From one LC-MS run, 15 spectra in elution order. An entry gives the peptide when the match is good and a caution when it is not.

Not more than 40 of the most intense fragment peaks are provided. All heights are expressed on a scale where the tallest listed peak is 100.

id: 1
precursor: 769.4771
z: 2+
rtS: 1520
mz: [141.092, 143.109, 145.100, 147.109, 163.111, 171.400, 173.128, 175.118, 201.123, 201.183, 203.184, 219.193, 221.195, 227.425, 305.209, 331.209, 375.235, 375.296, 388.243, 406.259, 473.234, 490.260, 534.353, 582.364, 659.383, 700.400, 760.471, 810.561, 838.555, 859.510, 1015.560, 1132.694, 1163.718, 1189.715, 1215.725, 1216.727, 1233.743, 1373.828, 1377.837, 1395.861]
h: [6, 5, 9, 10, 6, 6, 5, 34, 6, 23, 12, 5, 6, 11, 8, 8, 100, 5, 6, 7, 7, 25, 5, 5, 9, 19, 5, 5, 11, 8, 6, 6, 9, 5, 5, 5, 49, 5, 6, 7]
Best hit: (+304.21)-TK(+304.21)PLN(+0.98)TVR [0.98]
Modifications: an iTRAQ 8-plex tag on the N-terminus, an iTRAQ 8-plex tag on K2 and deamidation on N5
Precursor mass error: -3.4 ppm
Assignments:
m/z 175.12: y1 +R
m/z 375.24: y3 +TV
m/z 490.26: y4 +N(+0.98)
m/z 700.40: y6 +PL
m/z 1132.69: y7 +K(+304.21)
m/z 406.26: b1 +(+304.21)-T
m/z 838.56: b2 +K(+304.21)
m/z 1163.72: b5 +PLN(+0.98)
m/z 582.36: b5^2+
m/z 473.23: y4-17
m/z 810.56: a2
m/z 760.47: p-18^2+
m/z 173.13: internal TV-28
m/z 201.12: internal TV

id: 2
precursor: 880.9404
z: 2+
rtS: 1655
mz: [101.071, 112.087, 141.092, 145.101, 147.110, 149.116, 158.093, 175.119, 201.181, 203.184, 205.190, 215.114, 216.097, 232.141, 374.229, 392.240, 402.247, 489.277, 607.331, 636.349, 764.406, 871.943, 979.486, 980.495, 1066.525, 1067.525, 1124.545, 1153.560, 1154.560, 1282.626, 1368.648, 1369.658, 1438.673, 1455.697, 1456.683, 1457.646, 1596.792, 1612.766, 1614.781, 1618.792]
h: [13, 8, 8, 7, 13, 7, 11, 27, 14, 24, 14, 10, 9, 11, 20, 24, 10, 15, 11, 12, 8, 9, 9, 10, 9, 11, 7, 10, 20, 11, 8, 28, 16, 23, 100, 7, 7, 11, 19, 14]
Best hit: (+304.21)-SSQSSSQQFSGIGR as its M+1 isotope [0.99]
Modifications: an iTRAQ 8-plex tag on the N-terminus
From protein: RNA helicase (DDX17, A0A452FIP5)
Assignments:
m/z 175.12: y1 +R
m/z 232.14: y2 +G
m/z 402.25: y4 +GI
m/z 489.28: y5 +S
m/z 636.35: y6 +F
m/z 764.41: y7 +Q
m/z 979.49: y9 +SQ
m/z 1066.53: y10 +S
m/z 1153.56: y11 +S
m/z 1368.65: y13 +SQ
m/z 392.24: b1 +(+304.21)-S
m/z 607.33: b3 +SQ
m/z 1124.55: b8
m/z 158.09: y1-17
m/z 215.11: y2-17
m/z 871.94: p-17^2+
m/z 101.07: immonium Q
m/z 112.09: immonium R-17
m/z 980.50: y9 iso1
m/z 1067.53: y10 iso1
m/z 1154.56: y11 iso1
m/z 1369.66: y13 iso1

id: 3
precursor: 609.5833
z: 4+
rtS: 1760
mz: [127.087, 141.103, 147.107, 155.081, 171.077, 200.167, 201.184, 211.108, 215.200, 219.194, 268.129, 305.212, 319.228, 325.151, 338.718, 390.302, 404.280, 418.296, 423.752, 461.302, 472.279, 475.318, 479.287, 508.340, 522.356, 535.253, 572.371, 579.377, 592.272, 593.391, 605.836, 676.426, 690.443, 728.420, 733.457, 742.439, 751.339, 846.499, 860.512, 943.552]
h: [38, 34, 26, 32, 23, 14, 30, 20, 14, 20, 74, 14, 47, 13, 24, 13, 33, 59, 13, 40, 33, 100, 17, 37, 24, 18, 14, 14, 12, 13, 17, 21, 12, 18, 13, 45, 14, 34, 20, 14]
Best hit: (+304.21)-VGPPGSNGNPGPPGPPGPSGK(+304.21) as its M+3 isotope [0.45]; (+304.21)-VGPPGSN(+0.98)GNPGPPGPPGPSGK(+304.21) as its M+2 isotope [0.30]; (+304.21)-VGPPGSNGN(+0.98)PGPPGPPGPSGK(+304.21) as its M+2 isotope [0.05]
Either deamidation, or the instrument picked a heavier isotope.
Assignments, taking the likeliest candidate:
m/z 508.34: y2 +GK(+304.21)
m/z 846.50: y6
m/z 423.75: y6^2+
m/z 943.55: y7 +P
m/z 472.28: y7^2+
m/z 404.28: b1 +(+304.21)-V
m/z 461.30: b2 +G
m/z 305.21: cleaved tag

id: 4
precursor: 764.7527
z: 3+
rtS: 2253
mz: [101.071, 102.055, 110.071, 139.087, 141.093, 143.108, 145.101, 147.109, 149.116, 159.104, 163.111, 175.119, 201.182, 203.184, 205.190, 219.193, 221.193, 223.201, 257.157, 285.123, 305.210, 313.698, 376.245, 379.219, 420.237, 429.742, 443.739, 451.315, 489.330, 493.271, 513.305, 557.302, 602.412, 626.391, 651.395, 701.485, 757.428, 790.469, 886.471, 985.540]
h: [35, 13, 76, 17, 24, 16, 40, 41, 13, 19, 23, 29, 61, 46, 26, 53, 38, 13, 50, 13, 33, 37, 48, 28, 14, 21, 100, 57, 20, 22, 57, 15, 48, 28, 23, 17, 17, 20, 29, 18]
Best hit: (+304.21)-AHLMEVQVN(+0.98)GGTVAEK(+304.21) [0.85]
Modifications: an iTRAQ 8-plex tag on the N-terminus, deamidation on N9 and an iTRAQ 8-plex tag on K16
Precursor mass error: -1.8 ppm
From protein: Large ribosomal subunit protein uL3 (RPL3, A0A452G2Z1)
Assignments:
m/z 451.32: y1 +K(+304.21)
m/z 651.40: y3 +AE
m/z 376.25: b1 +(+304.21)-A
m/z 513.31: b2 +H
m/z 257.16: b2^2+
m/z 626.39: b3 +L
m/z 313.70: b3^2+
m/z 757.43: b4 +M
m/z 379.22: b4^2+
m/z 886.47: b5 +E
m/z 443.74: b5^2+
m/z 985.54: b6 +V
m/z 493.27: b6^2+
m/z 557.30: b7^2+ +Q
m/z 101.07: immonium Q
m/z 102.06: immonium E
m/z 110.07: immonium H
m/z 305.21: cleaved tag

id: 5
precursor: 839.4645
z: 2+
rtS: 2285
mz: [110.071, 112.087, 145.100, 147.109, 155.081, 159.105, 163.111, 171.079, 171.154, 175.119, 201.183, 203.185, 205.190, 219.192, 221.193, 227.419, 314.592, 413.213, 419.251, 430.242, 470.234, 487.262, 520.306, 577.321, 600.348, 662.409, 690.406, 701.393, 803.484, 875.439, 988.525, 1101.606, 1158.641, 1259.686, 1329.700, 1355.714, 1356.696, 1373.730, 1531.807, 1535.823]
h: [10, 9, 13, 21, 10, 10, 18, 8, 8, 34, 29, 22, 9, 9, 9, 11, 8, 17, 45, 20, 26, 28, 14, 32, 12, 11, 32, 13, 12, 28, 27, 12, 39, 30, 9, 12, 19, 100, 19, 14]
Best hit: (+304.21)-NTGIIC(+71.04)TIGPASR [0.90]
Modifications: an iTRAQ 8-plex tag on the N-terminus and propionamide on C6
Precursor mass error: -2.5 ppm
From protein: Pyruvate kinase (PKM, A0A452ET82)
Assignments:
m/z 175.12: y1 +R
m/z 430.24: y4 +PAS
m/z 487.26: y5 +G
m/z 600.35: y6 +I
m/z 701.39: y7 +T
m/z 875.44: y8 +C(+71.04)
m/z 988.53: y9 +I
m/z 1101.61: y10 +I
m/z 1158.64: y11 +G
m/z 1259.69: y12 +T
m/z 419.25: b1 +(+304.21)-N
m/z 520.31: b2 +T
m/z 577.32: b3 +G
m/z 690.41: b4 +I
m/z 803.48: b5 +I
m/z 413.21: y4-17
m/z 470.23: y5-17
m/z 662.41: a4
m/z 155.08: internal GP
m/z 112.09: immonium R-17

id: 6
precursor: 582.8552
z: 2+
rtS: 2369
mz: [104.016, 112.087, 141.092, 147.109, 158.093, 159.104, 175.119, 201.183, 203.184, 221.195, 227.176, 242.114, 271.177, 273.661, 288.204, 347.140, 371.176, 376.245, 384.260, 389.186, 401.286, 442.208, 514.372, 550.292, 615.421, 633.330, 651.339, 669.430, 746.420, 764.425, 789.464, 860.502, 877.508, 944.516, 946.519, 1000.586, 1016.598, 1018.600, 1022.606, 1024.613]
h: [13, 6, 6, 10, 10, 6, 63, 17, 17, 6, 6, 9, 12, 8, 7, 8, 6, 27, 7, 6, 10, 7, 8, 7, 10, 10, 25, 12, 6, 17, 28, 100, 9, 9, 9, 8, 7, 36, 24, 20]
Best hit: (+304.21)-AC(+71.04)TILLR [0.90]
Modifications: an iTRAQ 8-plex tag on the N-terminus and propionamide on C2
Precursor mass error: -3.8 ppm
Assignments:
m/z 175.12: y1 +R
m/z 288.20: y2 +L
m/z 401.29: y3 +L
m/z 514.37: y4 +I
m/z 615.42: y5 +T
m/z 789.46: y6 +C(+71.04)
m/z 376.25: b1 +(+304.21)-A
m/z 550.29: b2 +C(+71.04)
m/z 651.34: b3 +T
m/z 764.43: b4 +I
m/z 877.51: b5 +L
m/z 158.09: y1-17
m/z 271.18: y2-17
m/z 384.26: y3-17
m/z 633.33: b3-18
m/z 746.42: b4-18
m/z 227.18: internal IL
m/z 371.18: internal C(+71.04)TI-18
m/z 389.19: internal C(+71.04)TI
m/z 112.09: immonium R-17

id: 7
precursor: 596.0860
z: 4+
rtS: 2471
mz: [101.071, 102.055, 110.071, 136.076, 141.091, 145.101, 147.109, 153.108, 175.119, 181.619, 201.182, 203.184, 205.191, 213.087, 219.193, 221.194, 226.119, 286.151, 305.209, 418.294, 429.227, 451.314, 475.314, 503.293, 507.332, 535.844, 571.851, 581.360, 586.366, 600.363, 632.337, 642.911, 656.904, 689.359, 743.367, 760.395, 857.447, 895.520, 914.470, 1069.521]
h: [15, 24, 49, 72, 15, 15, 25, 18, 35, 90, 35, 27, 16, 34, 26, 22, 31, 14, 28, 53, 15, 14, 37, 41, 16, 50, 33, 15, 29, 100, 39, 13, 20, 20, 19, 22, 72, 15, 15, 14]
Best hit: (+304.21)-LYK(+304.21)E(+57.02)LPDPQESIQR [0.75]
Assignments:
m/z 175.12: y1 +R
m/z 503.29: y4 +SIQ
m/z 632.34: y5 +E
m/z 760.40: y6 +Q
m/z 857.45: y7 +P
m/z 429.23: y7^2+
m/z 1069.52: y9 +PD
m/z 418.29: b1 +(+304.21)-L
m/z 581.36: b2 +Y
m/z 507.33: b3^2+ +K(+304.21)
m/z 600.36: b4^2+ +E(+57.02)
m/z 656.90: b5^2+ +L
m/z 286.15: y2-17
m/z 743.37: y6-17
m/z 213.09: internal PD
m/z 226.12: internal PQ
m/z 895.52: internal YK(+304.21)E(+57.02)L
m/z 101.07: immonium Q
m/z 102.06: immonium E
m/z 136.08: immonium Y

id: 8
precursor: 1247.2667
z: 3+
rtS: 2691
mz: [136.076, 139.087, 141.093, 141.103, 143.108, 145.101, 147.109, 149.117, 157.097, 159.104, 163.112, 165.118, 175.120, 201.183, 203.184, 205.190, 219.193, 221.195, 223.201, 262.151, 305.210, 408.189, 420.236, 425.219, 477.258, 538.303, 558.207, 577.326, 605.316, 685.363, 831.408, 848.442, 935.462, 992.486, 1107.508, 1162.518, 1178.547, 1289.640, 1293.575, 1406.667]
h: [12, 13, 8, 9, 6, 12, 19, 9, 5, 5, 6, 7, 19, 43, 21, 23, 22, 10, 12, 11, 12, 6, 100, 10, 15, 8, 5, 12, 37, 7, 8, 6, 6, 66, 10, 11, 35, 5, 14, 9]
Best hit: (+304.21)-N(+0.98)GQPESEDK(+304.21)YGTTTSQLDADGSYFLYSR as its M+1 isotope [0.90]
Modifications: an iTRAQ 8-plex tag on the N-terminus, deamidation on N1 and an iTRAQ 8-plex tag on K9
Assignments:
m/z 175.12: y1 +R
m/z 262.15: y2 +S
m/z 425.22: y3 +Y
m/z 538.30: y4 +L
m/z 685.36: y5 +F
m/z 848.44: y6 +Y
m/z 935.46: y7 +S
m/z 992.49: y8 +G
m/z 1107.51: y9 +D
m/z 1178.55: y10 +A
m/z 1293.58: y11 +D
m/z 1406.67: y12 +L
m/z 420.24: b1 +(+304.21)-N(+0.98)
m/z 477.26: b2 +G
m/z 605.32: b3 +Q
m/z 831.41: b5 +PE
m/z 1162.52: b8 +SED
m/z 408.19: y3-17
m/z 577.33: a3
m/z 558.21: internal PESED
m/z 136.08: immonium Y

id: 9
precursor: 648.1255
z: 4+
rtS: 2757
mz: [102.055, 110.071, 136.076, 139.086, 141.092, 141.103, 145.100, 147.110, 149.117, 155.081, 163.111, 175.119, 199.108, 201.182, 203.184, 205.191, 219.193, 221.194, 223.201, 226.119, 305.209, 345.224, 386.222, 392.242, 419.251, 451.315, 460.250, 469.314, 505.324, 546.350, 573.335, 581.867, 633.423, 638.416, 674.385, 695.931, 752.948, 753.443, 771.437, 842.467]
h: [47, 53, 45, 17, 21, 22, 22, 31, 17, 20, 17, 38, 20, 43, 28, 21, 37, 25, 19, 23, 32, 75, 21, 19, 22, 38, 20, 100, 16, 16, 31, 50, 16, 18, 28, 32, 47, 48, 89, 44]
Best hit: (+304.21)-SLK(+304.21)PGALN(+0.98)NLEAPTIDGLR as its M+1 isotope [0.65]; (+304.21)-SLK(+304.21)PGALNN(+0.98)LEAPTIDGLR as its M+1 isotope [0.20]
Assignments, taking the likeliest candidate:
m/z 175.12: y1 +R
m/z 345.22: y3 +GL
m/z 460.25: y4 +D
m/z 573.34: y5 +I
m/z 674.39: y6 +T
m/z 771.44: y7 +P
m/z 386.22: y7^2+
m/z 842.47: y8 +A
m/z 392.24: b1 +(+304.21)-S
m/z 505.32: b2 +L
m/z 469.31: b3^2+ +K(+304.21)
m/z 546.35: b5^2+ +PG
m/z 581.87: b6^2+ +A
m/z 638.42: b7^2+ +L
m/z 695.93: b8^2+ +N(+0.98)
m/z 752.95: b9^2+ +N
m/z 155.08: internal PG
m/z 199.11: internal PT
m/z 226.12: internal PGA
m/z 102.06: immonium E
m/z 753.44: b9^2+ iso1

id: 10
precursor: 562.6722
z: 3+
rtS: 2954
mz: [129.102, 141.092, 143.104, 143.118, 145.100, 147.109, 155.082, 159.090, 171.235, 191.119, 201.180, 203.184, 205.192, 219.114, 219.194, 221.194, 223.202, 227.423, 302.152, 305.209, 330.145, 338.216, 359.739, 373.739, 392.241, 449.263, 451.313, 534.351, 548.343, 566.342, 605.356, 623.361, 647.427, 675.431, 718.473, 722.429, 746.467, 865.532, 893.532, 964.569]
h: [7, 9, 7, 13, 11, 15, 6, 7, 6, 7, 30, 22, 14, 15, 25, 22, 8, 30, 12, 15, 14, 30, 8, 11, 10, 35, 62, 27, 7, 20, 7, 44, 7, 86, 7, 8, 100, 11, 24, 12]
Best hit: (+304.21)-SGILAFAVGN(+0.98)K(+304.21) [0.99]
Modifications: an iTRAQ 8-plex tag on the N-terminus, deamidation on N10 and an iTRAQ 8-plex tag on K11
Precursor mass error: -1.5 ppm
Assignments:
m/z 451.31: y1 +K(+304.21)
m/z 566.34: y2 +N(+0.98)
m/z 623.36: y3 +G
m/z 722.43: y4 +V
m/z 392.24: b1 +(+304.21)-S
m/z 449.26: b2 +G
m/z 675.43: b4 +IL
m/z 746.47: b5 +A
m/z 893.53: b6 +F
m/z 964.57: b7 +A
m/z 534.35: a3
m/z 718.47: a5
m/z 865.53: a6
m/z 305.21: cleaved tag

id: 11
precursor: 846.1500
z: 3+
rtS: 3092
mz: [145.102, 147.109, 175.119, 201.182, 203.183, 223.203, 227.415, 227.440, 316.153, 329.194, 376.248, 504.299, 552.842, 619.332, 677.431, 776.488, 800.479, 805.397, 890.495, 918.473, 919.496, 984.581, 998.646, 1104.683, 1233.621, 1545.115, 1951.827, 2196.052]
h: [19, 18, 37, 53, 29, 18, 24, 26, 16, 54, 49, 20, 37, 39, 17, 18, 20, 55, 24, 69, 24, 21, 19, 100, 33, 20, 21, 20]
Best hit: (+304.21)-AQDEGLLSDVVPFK(+304.21)VPGR as its M+1 isotope [0.99]
Modifications: an iTRAQ 8-plex tag on the N-terminus and an iTRAQ 8-plex tag on K14
Assignments:
m/z 175.12: y1 +R
m/z 329.19: y3 +PG
m/z 1104.68: y7
m/z 552.84: y7^2+
m/z 376.25: b1 +(+304.21)-A
m/z 504.30: b2 +Q
m/z 619.33: b3 +D
m/z 805.40: b5 +EG
m/z 918.47: b6 +L
m/z 1233.62: b9 +LSD
m/z 800.48: y12-18^2+
m/z 776.49: internal VPFK(+304.21)

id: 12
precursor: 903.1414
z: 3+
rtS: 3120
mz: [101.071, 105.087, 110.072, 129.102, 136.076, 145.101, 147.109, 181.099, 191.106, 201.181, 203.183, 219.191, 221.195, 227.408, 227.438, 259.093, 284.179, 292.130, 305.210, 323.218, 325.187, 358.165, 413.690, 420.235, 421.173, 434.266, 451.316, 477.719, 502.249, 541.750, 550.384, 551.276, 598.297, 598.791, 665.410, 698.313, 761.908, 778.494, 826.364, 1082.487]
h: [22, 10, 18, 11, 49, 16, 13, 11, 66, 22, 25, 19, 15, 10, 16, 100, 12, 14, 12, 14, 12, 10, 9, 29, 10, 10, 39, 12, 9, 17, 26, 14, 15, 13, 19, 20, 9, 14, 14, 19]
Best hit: (+304.21)-DMM(+15.99)QQQLAEYQELLDVK(+304.21) as its M+1 isotope [0.90]
Modifications: an iTRAQ 8-plex tag on the N-terminus, oxidation on M3 and an iTRAQ 8-plex tag on K17
Assignments:
m/z 451.32: y1 +K(+304.21)
m/z 550.38: y2 +V
m/z 665.41: y3 +D
m/z 778.49: y4 +L
m/z 420.24: b1 +(+304.21)-D
m/z 551.28: b2 +M
m/z 698.31: b3 +M(+15.99)
m/z 826.36: b4 +Q
m/z 1082.49: b6 +QQ
m/z 421.17: internal EYQ
m/z 101.07: immonium Q
m/z 136.08: immonium Y
m/z 305.21: cleaved tag

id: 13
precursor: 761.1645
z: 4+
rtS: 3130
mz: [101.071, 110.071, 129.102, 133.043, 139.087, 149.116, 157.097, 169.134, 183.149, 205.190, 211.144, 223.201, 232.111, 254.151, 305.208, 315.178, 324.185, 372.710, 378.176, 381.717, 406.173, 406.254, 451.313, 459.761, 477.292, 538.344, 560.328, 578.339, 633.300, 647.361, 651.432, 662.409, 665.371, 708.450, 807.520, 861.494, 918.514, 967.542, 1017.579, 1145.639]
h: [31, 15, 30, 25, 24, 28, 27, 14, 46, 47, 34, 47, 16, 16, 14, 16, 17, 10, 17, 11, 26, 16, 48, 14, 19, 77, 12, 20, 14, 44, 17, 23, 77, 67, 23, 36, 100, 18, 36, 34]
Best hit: (+304.21)-TATSPVGVQPILNEN(+0.98)TFC(+57.02)VGLSK(+304.21) [0.40]; (+304.21)-TATSPVGVQPILN(+0.98)ENTFC(+57.02)VGLSK(+304.21) [0.35]; (+304.21)-TATSPVGVQPILNENTFC(+57.02)VGLSK(+304.21) as its M+1 isotope [0.15]
Either deamidation, or the instrument picked a heavier isotope.
Assignments, taking the likeliest candidate:
m/z 451.31: y1 +K(+304.21)
m/z 538.34: y2 +S
m/z 651.43: y3 +L
m/z 708.45: y4 +G
m/z 807.52: y5 +V
m/z 967.54: y6 +C(+57.02)
m/z 406.25: b1 +(+304.21)-T
m/z 477.29: b2 +A
m/z 578.34: b3 +T
m/z 665.37: b4 +S
m/z 861.49: b6 +PV
m/z 918.51: b7 +G
m/z 1017.58: b8 +V
m/z 1145.64: b9 +Q
m/z 560.33: b3-18
m/z 647.36: b4-18
m/z 129.10: internal VG-28
m/z 157.10: internal VG
m/z 183.15: internal PI-28
m/z 211.14: internal PI
m/z 101.07: immonium Q
m/z 133.04: immonium C(cam)
m/z 305.21: cleaved tag

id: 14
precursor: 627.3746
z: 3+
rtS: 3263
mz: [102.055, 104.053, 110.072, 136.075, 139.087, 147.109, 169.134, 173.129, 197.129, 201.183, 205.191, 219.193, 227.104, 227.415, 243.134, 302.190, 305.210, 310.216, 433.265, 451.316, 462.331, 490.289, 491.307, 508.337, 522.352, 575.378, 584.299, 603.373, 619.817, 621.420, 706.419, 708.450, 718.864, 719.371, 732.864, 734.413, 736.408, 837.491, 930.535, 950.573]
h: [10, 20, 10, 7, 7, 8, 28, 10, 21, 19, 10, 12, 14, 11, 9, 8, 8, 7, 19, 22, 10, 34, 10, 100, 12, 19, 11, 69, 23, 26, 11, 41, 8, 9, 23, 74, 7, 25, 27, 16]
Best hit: unidentified

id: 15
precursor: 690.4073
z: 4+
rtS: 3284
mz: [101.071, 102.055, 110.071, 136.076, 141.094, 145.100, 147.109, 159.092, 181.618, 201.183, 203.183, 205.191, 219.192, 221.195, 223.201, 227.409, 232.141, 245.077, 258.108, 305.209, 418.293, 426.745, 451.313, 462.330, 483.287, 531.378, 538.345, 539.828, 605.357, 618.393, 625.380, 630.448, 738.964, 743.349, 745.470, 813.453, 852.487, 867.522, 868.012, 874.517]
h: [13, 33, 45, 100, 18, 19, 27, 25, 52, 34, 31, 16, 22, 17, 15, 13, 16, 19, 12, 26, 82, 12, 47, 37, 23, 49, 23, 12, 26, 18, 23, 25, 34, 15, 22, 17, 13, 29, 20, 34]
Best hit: (+304.21)-IIVDELK(+304.21)QE(+57.02)VISTSSK(+304.21) [0.45]; (+304.21)-IIVDE(+57.02)LK(+304.21)QEVISTSSK(+304.21) [0.20]
Too few site-determining ions to place the modification firmly.
Assignments, taking the likeliest candidate:
m/z 451.31: y1 +K(+304.21)
m/z 538.35: y2 +S
m/z 625.38: y3 +S
m/z 813.45: y5 +ST
m/z 418.29: b1 +(+304.21)-I
m/z 531.38: b2 +I
m/z 630.45: b3 +V
m/z 745.47: b4 +D
m/z 874.52: b5 +E
m/z 867.52: b9^2+
m/z 101.07: immonium Q
m/z 102.06: immonium E
m/z 305.21: cleaved tag

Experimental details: Species sampled: Capra hircus. Experimental condition: strain: Anhui white goat; material: ovary; itraq mix: prepubertal and pubertal ovaries. Protease for the digest: trypsin. Recorded on Q Exactive HF.